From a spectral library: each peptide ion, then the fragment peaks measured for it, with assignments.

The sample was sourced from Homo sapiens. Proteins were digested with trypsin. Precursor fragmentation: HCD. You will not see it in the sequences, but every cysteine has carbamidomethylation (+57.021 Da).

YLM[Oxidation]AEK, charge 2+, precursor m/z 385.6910
110.072 3
119.049 8
129.102 13 y1-18
130.086 8 y1-17
136.076 100 immonium Y
147.044 5
147.113 10 y1
155.081 3
169.134 3
180.101 4
191.085 2 M[Oxidation]A-28 internal
197.128 2
204.138 2
219.079 8 M[Oxidation]A internal
221.084 3
225.043 8
226.043 2
226.119 2
227.022 2
239.095 4
240.134 6
249.160 43 a2
258.145 10 y2-18
258.668 1
261.126 4 LM[Oxidation] internal
268.164 2
276.155 6 y2
284.125 4
295.102 2
299.062 2
332.163 3 LM[Oxidation]A internal
347.192 12 y3
348.122 8 M[Oxidation]AE internal
397.207 2
403.206 4
413.203 2
430.229 33 y4-64
461.205 2 LM[Oxidation]AE internal
476.217 2 y4-18
494.228 23 y4
531.313 2
543.314 23 y5-64
607.311 13 y5
Certainty: 99%

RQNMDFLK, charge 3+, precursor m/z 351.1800
112.087 4 immonium R-17
120.073 2
120.081 29 immonium F
129.102 30 y1-18
130.086 27 y1-17
143.118 5
147.113 32 y1
157.109 8
174.136 2
175.119 5
226.117 2
233.165 14 FL-28 internal
235.108 25 DF-28 internal
240.146 2
242.186 6 y2-18
247.075 3 MD internal
251.113 2
257.172 5 a2
260.197 28 y2
261.160 2 FL internal
263.103 23 DF internal
268.141 6 b2-17
272.958 1
273.222 2
274.980 1
276.951 2
285.167 24 b2
295.011 1
302.193 5
305.991 2
309.119 1
313.147 1
316.901 3
328.209 2
334.912 7
337.160 2
352.922 3
354.189 6
365.157 2
371.215 22 a3
382.182 9 b3-17
399.210 100 b3
401.208 2
404.768 2
407.265 25 y3
408.200 12
409.275 2
425.226 64
442.247 1
474.303 2
482.246 5
485.229 2
502.256 2 a4
504.284 7 y4-18
505.277 6
522.293 36 y4
529.951 1
530.252 3 b4
530.330 6
580.248 3
628.252 8 b5-17
645.270 3
688.383 1
764.476 1
Certainty: 90%

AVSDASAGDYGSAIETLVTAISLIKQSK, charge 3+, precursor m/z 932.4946
143.118 65 a2
159.076 9 AS internal
171.113 51 b2
203.066 17 SD internal
212.103 9
234.144 8 y2
256.093 8 SDA-18 internal
258.144 13 b3
274.103 40 SDA internal
302.135 7 VSD internal
311.172 11
327.129 10
343.124 24
345.140 38 DASA internal
345.178 10 y3-17
355.160 12 b4-18
361.135 10 SDAS internal
362.202 16 y3
373.171 25 b4
396.149 10
399.186 11
414.161 27
416.215 15 a5
426.198 15 b5-18
432.173 16
444.209 26 b5
485.192 11
486.214 8
490.298 39 y4
495.221 10
503.201 9
513.230 22 b6-18
531.240 16 b6
551.209 10
584.268 16 b7-18
602.279 11 b7
603.382 17 y5
604.225 9
664.293 9
716.467 12 y6
803.498 48 y7
822.499 9 y15^2
858.016 10 y16^2
901.538 13 y17^2
916.584 27 y8
930.045 44 y18^2
987.619 27 y9
1011.578 46 y19^2
1069.089 20 y20^2
1088.670 64 y10
1089.063 9
1097.602 100 y21^2
1133.121 57 y22^2
1134.643 15
1168.140 8
1176.637 62 y23^2
1187.737 53 y11
1212.162 16 y24^2
1269.672 11 y25^2
1300.819 19 y12
1313.194 20 y26^2
1401.866 27 y13
1530.906 37 y14
1643.997 16 y15
Certainty: 99%